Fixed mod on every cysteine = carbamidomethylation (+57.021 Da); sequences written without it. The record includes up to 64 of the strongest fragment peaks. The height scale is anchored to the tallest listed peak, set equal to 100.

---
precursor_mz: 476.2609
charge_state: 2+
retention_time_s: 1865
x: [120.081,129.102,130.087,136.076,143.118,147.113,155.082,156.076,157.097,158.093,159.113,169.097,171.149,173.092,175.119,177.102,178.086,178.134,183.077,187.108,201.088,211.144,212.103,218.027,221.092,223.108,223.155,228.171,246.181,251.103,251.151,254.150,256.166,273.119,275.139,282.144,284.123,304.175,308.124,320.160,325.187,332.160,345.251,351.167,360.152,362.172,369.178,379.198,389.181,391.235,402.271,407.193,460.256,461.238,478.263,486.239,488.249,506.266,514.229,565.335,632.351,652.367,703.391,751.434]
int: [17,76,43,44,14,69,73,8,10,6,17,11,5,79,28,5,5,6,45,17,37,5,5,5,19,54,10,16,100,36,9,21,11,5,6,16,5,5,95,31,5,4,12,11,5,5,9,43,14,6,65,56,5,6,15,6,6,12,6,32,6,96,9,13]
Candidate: EAVSYGVVK (secure, 99%)
Modifications: none
Calculated monoisotopic mass: 950.5073 Da
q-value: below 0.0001
Observed mass: 950.507 Da
Fragment ions: 147.113 is y1, 246.181 is y2, 345.251 is y3, 402.271 is y4, 565.335 is y5, 652.367 is y6, 751.434 is y7, 201.088 is b2, 129.102 is y1-H2O, 130.087 is y1-NH3, 228.171 is y2-H2O, 183.077 is b2-H2O, 282.144 is b3-H2O, 369.178 is b4-H2O, 173.092 is a2, 157.097 is internal GV, 159.113 is internal VS-CO, 169.097 is internal VS-H2O, 187.108 is internal VS, 221.092 is internal YG, 223.108 is internal SY-CO, 251.103 is internal SY, 256.166 is internal GVV, 308.124 is internal SYG, 320.160 is internal YGV, 407.193 is internal VSYG, 136.076 is Imm-Y

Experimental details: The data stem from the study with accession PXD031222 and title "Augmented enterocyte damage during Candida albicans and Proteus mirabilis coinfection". Species in the dataset: Candida albicans and Proteus mirabilis HI4320. Cleavage enzyme: trypsin. Mass spectrometer: Q Exactive HF.